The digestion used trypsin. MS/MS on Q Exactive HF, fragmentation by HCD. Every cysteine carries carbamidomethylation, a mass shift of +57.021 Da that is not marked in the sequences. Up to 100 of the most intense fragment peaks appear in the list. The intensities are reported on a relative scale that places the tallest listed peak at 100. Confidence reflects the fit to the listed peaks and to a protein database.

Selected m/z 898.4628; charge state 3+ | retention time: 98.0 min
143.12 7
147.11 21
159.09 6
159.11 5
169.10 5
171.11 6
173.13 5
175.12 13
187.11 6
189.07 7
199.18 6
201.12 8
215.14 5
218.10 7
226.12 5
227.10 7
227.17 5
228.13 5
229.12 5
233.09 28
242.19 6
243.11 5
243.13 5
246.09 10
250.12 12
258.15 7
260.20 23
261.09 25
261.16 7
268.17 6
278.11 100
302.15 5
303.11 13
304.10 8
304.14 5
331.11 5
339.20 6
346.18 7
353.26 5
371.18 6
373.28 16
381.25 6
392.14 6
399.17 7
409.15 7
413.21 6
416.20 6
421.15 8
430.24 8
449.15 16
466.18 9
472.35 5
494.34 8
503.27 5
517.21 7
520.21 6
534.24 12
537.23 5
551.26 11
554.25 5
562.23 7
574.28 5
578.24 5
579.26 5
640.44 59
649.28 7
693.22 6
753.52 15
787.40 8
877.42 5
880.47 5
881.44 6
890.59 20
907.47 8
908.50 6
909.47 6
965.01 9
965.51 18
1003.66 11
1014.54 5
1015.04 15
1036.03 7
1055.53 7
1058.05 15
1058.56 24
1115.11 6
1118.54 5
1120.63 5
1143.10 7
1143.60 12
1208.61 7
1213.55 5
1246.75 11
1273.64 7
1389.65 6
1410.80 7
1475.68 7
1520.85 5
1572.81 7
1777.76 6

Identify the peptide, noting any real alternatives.
YNMGLSVDFEQYNELHLPAVILK
Match probability: 0.99
Other possibilities: nothing close

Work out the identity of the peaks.
int. GL-CO 143.12, y1 147.11, int. SV-CO 159.11, int. PA 169.10, int. GL 171.11, int. LS-CO 173.13, int. SV 187.11, int. MG 189.07, int. IL-CO 199.18, int. LS 201.12, int. EL-CO 215.14, int. NM-CO 218.10, int. IL 227.17, y2-H2O 242.19, int. EL 243.13, int. NM 246.09, a2 250.12, int. GLS 258.15, y2 260.20, b2-NH3 261.09, int. PAV 268.17, b2 278.11, int. MGL 302.15, int. NMG 303.11, y3 373.28, int. LPAV 381.25, b3 409.15, int. NMGL 416.20, b4-NH3 449.15, b4 466.18, y4 472.35, int. PAVIL 494.34, int. DFEQ 520.21, a5 551.26, b5-NH3 562.23, b5 579.26, y6 640.44, y7 753.52, y8 890.59, y16++ 965.01, y16++ isotope 965.51, y9 1003.66, y17++ 1014.54, y18++ 1058.05, y20++ 1143.10, y20++ isotope 1143.60, b21-H2O++ 1208.61, y11 1246.75, y13-NH3 1520.85